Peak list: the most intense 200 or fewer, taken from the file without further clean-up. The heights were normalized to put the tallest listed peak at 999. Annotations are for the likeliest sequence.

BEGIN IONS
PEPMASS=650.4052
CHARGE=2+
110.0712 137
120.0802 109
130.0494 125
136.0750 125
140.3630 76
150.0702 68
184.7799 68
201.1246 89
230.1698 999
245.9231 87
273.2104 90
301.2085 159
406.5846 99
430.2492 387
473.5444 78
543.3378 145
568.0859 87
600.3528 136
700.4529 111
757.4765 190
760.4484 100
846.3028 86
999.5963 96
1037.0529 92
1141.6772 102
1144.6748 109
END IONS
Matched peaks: 700.45 y4; 757.48 y5 +G; 999.60 y7 +EL; 301.21 b1 +[TMT6plex]-A; 430.25 b2 +E; 543.34 b3 +L; 600.35 b4 +G; 273.21 a1; 230.17 whole tag
Leading candidate: [TMT6plex]-AELGPLNK[TMT6plex]
Confidence: 95%
PTMs: a TMT 6/10/11-plex tag on the N-terminus and a TMT 6/10/11-plex tag on K8
Elemental formula: C53[13C]8H104N12[15N]2O16
Monoisotopic mass: 1298.7964 Da
Mass error: -0.4 ppm
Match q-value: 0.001
From protein: Tyrosine-protein kinase SYK (SYK, P43405)
Position in protein: 451-458
Precursor neutral mass: 1298.796 Da
Order not shown by the fragments: P5-K8

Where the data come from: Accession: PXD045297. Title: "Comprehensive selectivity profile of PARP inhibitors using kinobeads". Sample: Homo sapiens. Sample details: material: lysate mix of HEK293, K-562, HepG2 cells and placenta; method: kinobeads pull-down, TMT labelled. Proteolytic enzyme: trypsin.